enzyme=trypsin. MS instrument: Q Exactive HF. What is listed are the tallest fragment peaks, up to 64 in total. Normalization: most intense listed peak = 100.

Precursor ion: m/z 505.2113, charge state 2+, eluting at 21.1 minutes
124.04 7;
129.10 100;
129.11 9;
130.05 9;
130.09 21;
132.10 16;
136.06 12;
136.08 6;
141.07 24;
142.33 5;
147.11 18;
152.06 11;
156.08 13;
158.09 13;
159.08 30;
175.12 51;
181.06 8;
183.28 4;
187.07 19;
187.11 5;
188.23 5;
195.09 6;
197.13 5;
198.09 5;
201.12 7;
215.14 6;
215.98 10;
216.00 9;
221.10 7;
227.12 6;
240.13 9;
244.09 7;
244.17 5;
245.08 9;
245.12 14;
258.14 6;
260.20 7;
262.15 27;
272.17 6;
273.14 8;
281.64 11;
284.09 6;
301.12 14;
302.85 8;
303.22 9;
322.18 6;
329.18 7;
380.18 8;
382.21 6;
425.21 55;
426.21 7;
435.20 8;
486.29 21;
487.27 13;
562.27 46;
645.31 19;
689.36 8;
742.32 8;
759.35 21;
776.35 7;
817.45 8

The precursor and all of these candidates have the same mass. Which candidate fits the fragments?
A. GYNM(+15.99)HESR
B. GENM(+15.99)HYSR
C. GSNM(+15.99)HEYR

B.

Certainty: almost certain
Peak assignments:
mz,ion
175.12,y1+
262.15,y2+
425.21,y3+
562.27,y4+
281.64,y4++
187.07,b2+
301.12,b3+
158.09,y1-NH3+
245.12,y2-NH3+
645.31,y5-CH4SO+
759.35,y6-CH4SO+
284.09,b3-NH3+
159.08,a2+
129.11,imm(R)
136.08,imm(Y)